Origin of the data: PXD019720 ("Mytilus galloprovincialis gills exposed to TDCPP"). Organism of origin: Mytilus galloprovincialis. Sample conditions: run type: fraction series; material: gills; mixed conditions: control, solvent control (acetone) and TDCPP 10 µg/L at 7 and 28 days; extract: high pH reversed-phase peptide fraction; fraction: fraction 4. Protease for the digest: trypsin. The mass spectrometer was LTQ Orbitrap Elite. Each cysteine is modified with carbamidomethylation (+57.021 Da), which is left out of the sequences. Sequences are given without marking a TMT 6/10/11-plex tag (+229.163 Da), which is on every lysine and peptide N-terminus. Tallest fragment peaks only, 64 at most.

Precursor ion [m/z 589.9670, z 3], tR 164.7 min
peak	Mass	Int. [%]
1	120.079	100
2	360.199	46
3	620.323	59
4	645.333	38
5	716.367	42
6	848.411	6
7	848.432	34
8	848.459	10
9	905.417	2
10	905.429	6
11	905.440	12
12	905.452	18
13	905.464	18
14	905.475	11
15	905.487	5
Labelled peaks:
* 120.079 = imm. F
* 360.199 = y3
* 620.323 = b4
* 645.333 = y6
* 716.367 = y7
* 848.432 = b6
* 905.452 = b7
Best hit: GEFGLDGFAGLDGQR 90%
Modified residues: only the fixed ones | Theoretical neutral mass: 1766.8791 Da | Matched intensity: 83% | Cleavages seen: 6 of 14 | Protein match: Collagen, type IV, alpha (MGAL_10B012425, A0A8B6CMT7) | Order not shown by the fragments: G1-G4, L5-D6, G10-D12, G13-R15